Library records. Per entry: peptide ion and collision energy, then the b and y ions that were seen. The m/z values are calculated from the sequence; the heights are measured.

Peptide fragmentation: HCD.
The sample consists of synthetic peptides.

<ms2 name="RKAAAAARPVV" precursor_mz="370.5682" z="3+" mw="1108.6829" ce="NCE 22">
<mz>754.457 683.420 612.383 569.352 541.346 498.315 496.809 470.309 447.275 427.278 398.749 377.732 356.240 342.214 320.698 314.207 306.695 285.180 249.661 214.142 178.624 118.086</mz>
<I>20 190 650 40 690 260 1000 160 30 300 220 20 130 70 30 70 130 190 380 190 20 230</I>
<annotation>"y8" "y7" "y6" "b6" "y5" "b5" "b10^2" "y4" "b9^2" "b4" "b8^2" "y8^2" "b3" "y7^2" "b7^2" "y3" "y6^2" "b6^2" "b5^2" "b4^2" "b3^2" "y1"</annotation>
</ms2>

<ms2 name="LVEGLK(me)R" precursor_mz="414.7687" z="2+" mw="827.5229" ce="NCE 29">
<mz>715.446 616.378 487.335 430.314 358.227 342.202 317.230 308.692 244.171 213.160 175.119</mz>
<I>210 1000 290 20 450 10 30 200 100 240 150</I>
<annotation>"y6" "y5" "y4" "y3" "y6^2" "b3" "y2" "y5^2" "y4^2" "b2" "y1"</annotation>
</ms2>

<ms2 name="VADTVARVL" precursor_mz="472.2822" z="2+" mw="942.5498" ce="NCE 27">
<mz>844.489 812.462 773.452 713.394 658.425 557.377 486.256 458.309 387.271 387.187 357.201 286.140 231.170 171.113 132.102</mz>
<I>450 20 1000 50 320 270 10 370 40 60 30 110 10 320 30</I>
<annotation>"y8" "b8" "y7" "b7" "y6" "y5" "b5" "y4" "y3" "b4" "b7^2" "b3" "y2" "b2" "y1"</annotation>
</ms2>

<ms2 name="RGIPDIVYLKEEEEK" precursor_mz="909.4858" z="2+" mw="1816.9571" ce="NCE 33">
<mz>1671.859 1661.863 1542.816 1491.758 1413.774 1284.731 1279.678 1166.594 1155.688 1067.526 1027.594 914.509 904.462 836.433 791.378 771.912 751.446 746.383 707.390 663.283 652.378 642.869 539.294 534.241 514.300 457.758 424.267 405.198 376.227 327.214 276.155 214.130 147.113</mz>
<I>20 10 110 50 150 170 150 60 360 120 700 580 140 210 270 180 720 30 180 370 310 230 1000 350 20 60 30 190 100 270 330 40 180</I>
<annotation>"b14" "y14" "b13" "y12" "b12" "b11" "y10" "y9" "b10" "y8" "b9" "b8" "y7" "b14^2" "y6" "b13^2" "b7" "y12^2" "b12^2" "y5" "b6" "b11^2" "b5" "y4" "b9^2" "b8^2" "b4" "y3" "b7^2" "b3" "y2" "b2" "y1"</annotation>
</ms2>

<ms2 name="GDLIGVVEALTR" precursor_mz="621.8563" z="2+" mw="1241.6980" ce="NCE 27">
<mz>957.573 854.462 844.489 787.467 688.399 654.382 589.330 555.314 479.290 460.288 456.245 399.224 389.251 286.140 276.167 175.119</mz>
<I>120 10 1000 140 420 20 160 70 60 70 40 90 30 530 50 20</I>
<annotation>"y9" "b9" "y8" "y7" "y6" "b7" "y5" "b6" "y9^2" "y4" "b5" "b4" "y3" "b3" "y2" "y1"</annotation>
</ms2>

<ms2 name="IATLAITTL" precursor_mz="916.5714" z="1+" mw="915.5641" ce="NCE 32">
<mz>684.429 583.381 470.297 399.260 334.197 286.176 233.150 185.128</mz>
<I>24 98 720 378 49 1000 98 256</I>
<annotation>"b7" "b6" "b5" "b4" "y3" "b3" "y2" "b2"</annotation>
</ms2>

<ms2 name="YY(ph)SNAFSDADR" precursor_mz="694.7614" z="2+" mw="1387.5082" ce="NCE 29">
<mz>1225.452 982.422 895.390 826.281 781.348 710.310 679.212 608.175 563.242 494.132 476.210 407.100 361.183 290.146 175.119</mz>
<I>240 1000 250 20 280 560 150 70 430 150 100 650 130 40 180</I>
<annotation>"y10" "y9" "y8" "b6" "y7" "y6" "b5" "b4" "y5" "b3" "y4" "b2" "y3" "y2" "y1"</annotation>
</ms2>

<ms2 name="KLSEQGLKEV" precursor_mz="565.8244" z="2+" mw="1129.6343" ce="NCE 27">
<mz>1013.563 1002.547 889.463 884.520 802.430 756.425 673.388 643.341 586.320 545.329 507.285 501.777 488.308 458.261 442.764 375.224 329.218 247.129 242.186 118.086</mz>
<I>30 250 390 440 40 510 60 60 50 70 1000 20 20 60 30 150 20 100 80 20</I>
<annotation>"b9" "y9" "y8" "b8" "y7" "b7" "y6" "b6" "b5" "y5" "b9^2" "y9^2" "y4" "b4" "b8^2" "y3" "b3" "y2" "b2" "y1"</annotation>
</ms2>

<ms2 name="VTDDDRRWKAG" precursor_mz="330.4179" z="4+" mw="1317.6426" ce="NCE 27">
<mz>559.771 522.747 502.257 444.744 407.199 387.230 373.516 335.174 296.831 275.171 258.489 201.123 147.076</mz>
<I>1000 30 380 340 940 470 160 170 190 10 90 20 70</I>
<annotation>"y9^2" "b8^2" "y8^2" "y7^2" "y10^3" "y6^2" "y9^3" "y8^3" "y7^3" "y3" "y6^3" "b2" "y2"</annotation>
</ms2>